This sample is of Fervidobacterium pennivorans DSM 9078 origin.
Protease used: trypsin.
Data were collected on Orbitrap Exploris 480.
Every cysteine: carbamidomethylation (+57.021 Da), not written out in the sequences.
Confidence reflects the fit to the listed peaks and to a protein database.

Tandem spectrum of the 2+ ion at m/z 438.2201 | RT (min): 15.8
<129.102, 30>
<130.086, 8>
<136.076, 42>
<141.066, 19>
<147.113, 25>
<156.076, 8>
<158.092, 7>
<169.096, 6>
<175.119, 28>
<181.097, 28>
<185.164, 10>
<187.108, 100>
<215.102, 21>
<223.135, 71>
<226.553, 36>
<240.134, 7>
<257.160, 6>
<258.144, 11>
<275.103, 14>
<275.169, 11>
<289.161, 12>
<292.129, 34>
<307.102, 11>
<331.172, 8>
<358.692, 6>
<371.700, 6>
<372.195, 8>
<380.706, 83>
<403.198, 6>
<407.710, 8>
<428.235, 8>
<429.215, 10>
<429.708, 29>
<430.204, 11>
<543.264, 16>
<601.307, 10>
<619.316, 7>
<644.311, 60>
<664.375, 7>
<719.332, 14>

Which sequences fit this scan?
DVTDRNR (prob. 95%)

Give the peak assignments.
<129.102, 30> ?
<130.086, 8> ?
<136.076, 42> ?
<141.066, 19> ?
<147.113, 25> ?
<156.076, 8> ?
<158.092, 7> y1-NH3
<169.096, 6> ?
<175.119, 28> y1
<181.097, 28> ?
<185.164, 10> ?
<187.108, 100> a2
<215.102, 21> b2
<223.135, 71> ?
<226.553, 36> ?
<240.134, 7> ?
<257.160, 6> ?
<258.144, 11> ?
<275.103, 14> ?
<275.169, 11> ?
<289.161, 12> y2
<292.129, 34> ?
<307.102, 11> ?
<331.172, 8> y5++
<358.692, 6> ?
<371.700, 6> y6-H2O++
<372.195, 8> y6-NH3++
<380.706, 83> y6++
<403.198, 6> ?
<407.710, 8> ?
<428.235, 8> y3-NH3
<429.215, 10> prec-H2O++
<429.708, 29> prec-NH3++
<430.204, 11> ?
<543.264, 16> y4-NH3
<601.307, 10> ?
<619.316, 7> ?
<644.311, 60> y5-NH3
<664.375, 7> ?
<719.332, 14> ?

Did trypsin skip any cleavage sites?
1 in total, after R5.